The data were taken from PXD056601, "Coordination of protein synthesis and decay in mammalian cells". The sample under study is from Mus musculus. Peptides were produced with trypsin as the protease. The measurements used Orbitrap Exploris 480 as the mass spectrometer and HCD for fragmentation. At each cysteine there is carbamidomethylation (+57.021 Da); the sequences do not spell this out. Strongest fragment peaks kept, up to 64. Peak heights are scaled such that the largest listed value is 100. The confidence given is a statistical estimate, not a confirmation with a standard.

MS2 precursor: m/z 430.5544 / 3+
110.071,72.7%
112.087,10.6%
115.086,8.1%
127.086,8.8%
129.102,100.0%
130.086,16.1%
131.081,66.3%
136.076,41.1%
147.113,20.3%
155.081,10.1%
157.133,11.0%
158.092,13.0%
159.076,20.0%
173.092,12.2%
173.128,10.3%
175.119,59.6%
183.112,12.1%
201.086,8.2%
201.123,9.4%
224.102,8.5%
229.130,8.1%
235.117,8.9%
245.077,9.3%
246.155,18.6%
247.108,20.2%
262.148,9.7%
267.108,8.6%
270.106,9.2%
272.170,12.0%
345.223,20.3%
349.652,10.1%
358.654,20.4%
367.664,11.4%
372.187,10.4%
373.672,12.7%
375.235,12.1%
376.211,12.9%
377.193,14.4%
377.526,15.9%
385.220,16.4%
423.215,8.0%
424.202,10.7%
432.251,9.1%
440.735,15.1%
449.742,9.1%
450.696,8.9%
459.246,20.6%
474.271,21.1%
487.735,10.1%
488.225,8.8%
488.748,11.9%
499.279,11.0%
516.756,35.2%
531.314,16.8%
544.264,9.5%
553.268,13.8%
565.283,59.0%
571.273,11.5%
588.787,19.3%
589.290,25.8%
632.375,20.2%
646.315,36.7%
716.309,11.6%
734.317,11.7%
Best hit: LAEDSDKMKPR 90%
PTMs: none | Elemental formula: C53H92N16O19S | Calculated monoisotopic mass: 1288.6445 Da | Backbone bonds with an ion: 5 of 10 | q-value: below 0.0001 | Measured neutral mass: 1288.641 Da | Order taken from the database: D4-K9
Fragment assignments: 112.09 [imm(R-NH3)], 157.13 [a2], 158.09 [y1-NH3], 175.12 [y1], 272.17 [y2], 488.75 [y8²⁺], 544.26 [y9-H2O²⁺], 553.27 [y9²⁺], 588.79 [y10²⁺]
Probable second peptide in the scan: HPSHSTSPSGPGDEVAR (4+, m/z 430.20): 235.12 [b2], 246.16 [y2], 345.22 [y3], 589.29 [y5], 646.32 [y6], 734.32 [b7]